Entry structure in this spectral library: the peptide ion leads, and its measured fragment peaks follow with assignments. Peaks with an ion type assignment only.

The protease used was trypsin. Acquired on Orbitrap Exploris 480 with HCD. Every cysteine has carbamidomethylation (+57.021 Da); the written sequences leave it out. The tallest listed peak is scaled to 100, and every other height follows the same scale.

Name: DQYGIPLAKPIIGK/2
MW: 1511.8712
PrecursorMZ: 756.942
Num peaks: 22
129.10 15 y(1)-H2O
136.08 19 immonium Y
147.11 9 y(1)
183.15 9 internal-IP-CO
200.14 10 internal-AK
204.13 11 y(2)
211.14 13 internal-IP
216.10 6 a(2)
227.07 8 b(2)-NH3
244.09 66 b(2)
282.18 11 internal-PLA
317.22 10 y(3)
407.16 14 b(3)
410.28 17 internal-PLAK
447.15 31 b(4)-NH3
464.18 41 b(4)
468.81 14 y(9)²⁺
527.36 47 y(5)
620.41 10 internal-PLAKPI
726.49 9 y(7)
936.62 100 y(9)
1106.73 8 y(11)
How sure: 99%

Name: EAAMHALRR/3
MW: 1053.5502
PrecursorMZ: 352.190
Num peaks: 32
157.11 5 y(1)-H2O
158.09 3 y(1)-NH3
173.09 15 a(2)
175.12 37 y(1)
183.08 14 b(2)-H2O
201.09 3 b(2)
209.10 5 internal-HA
222.66 3 y(3)²⁺
241.11 3 internal-MH-CO
258.17 28 y(4)²⁺
261.82 10 y(6)³⁺
269.10 7 internal-MH
285.50 15 y(7)³⁺
318.19 33 y(5)-NH3²⁺
326.70 100 y(5)²⁺
340.14 7 internal-AMH
346.19 26 parent-H2O³⁺
383.71 6 y(6)-NH3²⁺
392.22 79 y(6)²⁺
411.18 3 internal-AAMH
419.23 10 y(7)-NH3²⁺
427.28 4 y(3)-NH3
427.74 96 y(7)²⁺
440.73 4 b(8)²⁺
444.31 4 y(3)
454.75 4 y(8)-NH3²⁺
463.26 28 y(8)²⁺
478.29 3 internal-HALR
498.31 16 y(4)-NH3
515.34 10 y(4)
635.37 8 y(5)-NH3
652.40 3 y(5)
How sure: 99%

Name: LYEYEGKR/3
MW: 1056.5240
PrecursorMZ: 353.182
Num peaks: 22
136.08 100 immonium Y
175.12 13 y(1)
180.62 3 y(3)²⁺
186.12 3 internal-GK
236.14 5 y(4)-H2O²⁺
249.16 11 a(2)
265.12 37 internal-YE-CO
275.10 2 internal-YE-H2O
277.15 2 b(2)
293.11 16 internal-YE
326.67 7 y(5)²⁺
343.21 2 y(3)-NH3
360.24 21 y(3)
382.19 24 y(6)-H2O²⁺
391.20 4 y(6)²⁺
471.27 3 y(4)-H2O
472.26 1 y(4)-NH3
472.73 9 y(7)²⁺
489.28 22 y(4)
652.34 48 y(5)
763.37 3 y(6)-H2O
781.38 18 y(6)
How sure: 99%